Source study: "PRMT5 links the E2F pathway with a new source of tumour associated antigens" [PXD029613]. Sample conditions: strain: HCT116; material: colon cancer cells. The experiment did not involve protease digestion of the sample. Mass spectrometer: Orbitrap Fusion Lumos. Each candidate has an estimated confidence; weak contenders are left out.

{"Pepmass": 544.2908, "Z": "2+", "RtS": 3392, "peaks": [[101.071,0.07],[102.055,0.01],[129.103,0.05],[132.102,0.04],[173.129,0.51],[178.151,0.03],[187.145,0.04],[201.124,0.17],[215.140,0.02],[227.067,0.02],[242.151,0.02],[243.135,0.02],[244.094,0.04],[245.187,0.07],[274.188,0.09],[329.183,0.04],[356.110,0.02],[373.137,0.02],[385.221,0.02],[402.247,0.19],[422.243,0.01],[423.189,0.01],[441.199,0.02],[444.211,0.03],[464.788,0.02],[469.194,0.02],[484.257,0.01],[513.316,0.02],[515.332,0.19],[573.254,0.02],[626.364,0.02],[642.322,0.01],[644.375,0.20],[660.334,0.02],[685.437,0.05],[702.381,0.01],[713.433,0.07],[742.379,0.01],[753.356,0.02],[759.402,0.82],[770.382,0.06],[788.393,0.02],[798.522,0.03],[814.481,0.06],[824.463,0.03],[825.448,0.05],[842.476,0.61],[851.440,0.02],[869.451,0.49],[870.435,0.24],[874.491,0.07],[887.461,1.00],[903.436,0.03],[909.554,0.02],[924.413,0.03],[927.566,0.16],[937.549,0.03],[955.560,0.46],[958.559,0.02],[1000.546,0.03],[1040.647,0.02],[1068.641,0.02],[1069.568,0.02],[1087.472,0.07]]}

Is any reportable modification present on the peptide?
No modification to report.

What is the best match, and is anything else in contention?
SLQDEIQRV [99%]

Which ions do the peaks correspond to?
Imm-Q at 101.071 | Imm-E at 102.055 | a(2) at 173.129 | b(2) at 201.124 | internal-EI-CO at 215.140 | internal-LQ at 242.151 | internal-EI at 243.135 | internal-QD at 244.094 | y(2) at 274.188 | b(3) at 329.183 | internal-QDE at 373.137 | y(3)-NH3 at 385.221 | y(3) at 402.247 | b(4) at 444.211 | y(4) at 515.332 | b(5) at 573.254 | y(5)-H2O at 626.364 | y(5) at 644.375 | y(6)-NH3 at 742.379 | y(6) at 759.402 | y(7)-H2O at 869.451 | y(7)-NH3 at 870.435 | y(7) at 887.461 | y(8) at 1000.546
Apparently also in the isolation window: KLRDSLELL/2 at m/z 543.83, with y(1) at 132.102 | y(2) at 245.187 | b(4) at 513.316 | b(6) at 713.433 | b(7) at 842.476 | b(8) at 955.560 | y(8) at 958.559